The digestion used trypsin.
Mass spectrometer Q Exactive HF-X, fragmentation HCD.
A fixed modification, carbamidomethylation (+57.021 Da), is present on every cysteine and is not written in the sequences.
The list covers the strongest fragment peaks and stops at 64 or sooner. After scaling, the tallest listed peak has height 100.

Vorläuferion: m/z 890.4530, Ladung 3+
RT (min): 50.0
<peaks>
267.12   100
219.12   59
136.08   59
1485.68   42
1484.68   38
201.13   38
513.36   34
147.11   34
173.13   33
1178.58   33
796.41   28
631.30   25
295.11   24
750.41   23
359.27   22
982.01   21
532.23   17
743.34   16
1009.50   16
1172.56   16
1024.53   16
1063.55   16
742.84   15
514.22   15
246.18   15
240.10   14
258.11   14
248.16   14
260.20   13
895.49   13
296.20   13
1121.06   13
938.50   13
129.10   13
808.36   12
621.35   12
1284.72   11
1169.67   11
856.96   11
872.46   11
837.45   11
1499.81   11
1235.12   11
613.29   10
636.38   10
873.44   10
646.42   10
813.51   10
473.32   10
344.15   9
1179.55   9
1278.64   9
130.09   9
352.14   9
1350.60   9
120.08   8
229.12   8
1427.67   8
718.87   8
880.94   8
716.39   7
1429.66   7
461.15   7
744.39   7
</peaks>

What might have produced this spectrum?
#1 LSIDDYSYNVSQN[+0.9840]NELSNVPLRK, 85%
#2 LSIDDYSYNVSQNN[+0.9840]ELSNVPLRK, 15%
These differ only in where the modification sits.

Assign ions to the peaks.
147.11 [y1] | 513.36 [y4] | 813.51 [y7] | 1169.67 [y10] | 1284.72 [y11] | 1499.81 [y13] | 750.41 [y13^2+] | 856.96 [y15^2+] | 938.50 [y16^2+] | 982.01 [y17^2+] | 1063.55 [y18^2+] | 1121.06 [y19^2+] | 1178.58 [y20^2+] | 1235.12 [y21^2+] | 1278.64 [y22^2+] | 201.13 [b2] | 129.10 [y1-H2O] | 130.09 [y1-NH3] | 296.20 [b3-H2O] | 173.13 [a2] | 136.08 [imm Y]

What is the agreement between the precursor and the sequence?
The expected m/z is 890.4400, making the error +14.6 ppm.